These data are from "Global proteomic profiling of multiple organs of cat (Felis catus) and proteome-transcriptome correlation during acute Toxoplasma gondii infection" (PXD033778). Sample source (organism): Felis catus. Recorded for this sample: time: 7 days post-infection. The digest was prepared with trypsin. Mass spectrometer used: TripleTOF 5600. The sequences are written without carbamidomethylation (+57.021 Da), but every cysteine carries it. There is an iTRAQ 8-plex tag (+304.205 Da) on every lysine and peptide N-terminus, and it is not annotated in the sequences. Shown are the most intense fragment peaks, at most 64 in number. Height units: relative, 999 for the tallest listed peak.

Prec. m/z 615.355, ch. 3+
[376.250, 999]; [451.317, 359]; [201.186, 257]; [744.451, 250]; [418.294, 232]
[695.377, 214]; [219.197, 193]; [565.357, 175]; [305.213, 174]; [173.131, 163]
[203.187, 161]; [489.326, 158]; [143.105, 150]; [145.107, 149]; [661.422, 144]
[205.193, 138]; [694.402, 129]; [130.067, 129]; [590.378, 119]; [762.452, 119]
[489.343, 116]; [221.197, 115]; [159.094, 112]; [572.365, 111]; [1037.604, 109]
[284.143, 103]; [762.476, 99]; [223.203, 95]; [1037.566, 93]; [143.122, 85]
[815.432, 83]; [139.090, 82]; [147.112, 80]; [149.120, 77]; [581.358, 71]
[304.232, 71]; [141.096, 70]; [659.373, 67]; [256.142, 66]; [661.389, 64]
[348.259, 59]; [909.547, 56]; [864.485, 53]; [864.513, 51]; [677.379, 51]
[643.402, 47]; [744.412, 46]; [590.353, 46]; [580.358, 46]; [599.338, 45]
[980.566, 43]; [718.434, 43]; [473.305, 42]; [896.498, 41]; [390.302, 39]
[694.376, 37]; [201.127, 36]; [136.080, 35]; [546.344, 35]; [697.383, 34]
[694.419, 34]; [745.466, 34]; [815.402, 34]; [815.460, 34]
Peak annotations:
- y1 +K, 451.317
- y2 +N, 565.357
- y3 +E, 694.402
- y5 +GI, 864.513
- b1 +L, 418.294
- b2 +A, 489.326
- b3 +T, 590.378
- b4 +A, 661.422
- b5 +T, 762.476
- b6 +F, 909.547
- b7 +A, 980.566
- b8 +G, 1037.604
- y3-NH3, 677.379
- b3-H2O, 572.365
- b4-H2O, 643.402
- b5-H2O, 744.451
- a1, 390.302
- cleaved tag, 305.213
Candidate: LATATFAGIENK
How sure: 0.99
Chemical formula: C69[13C]14H138N20[15N]2O24
Theoretical neutral mass: 1843.0665 Da
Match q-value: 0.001
Taxon: Felis catus
Neutral mass: 1843.043 Da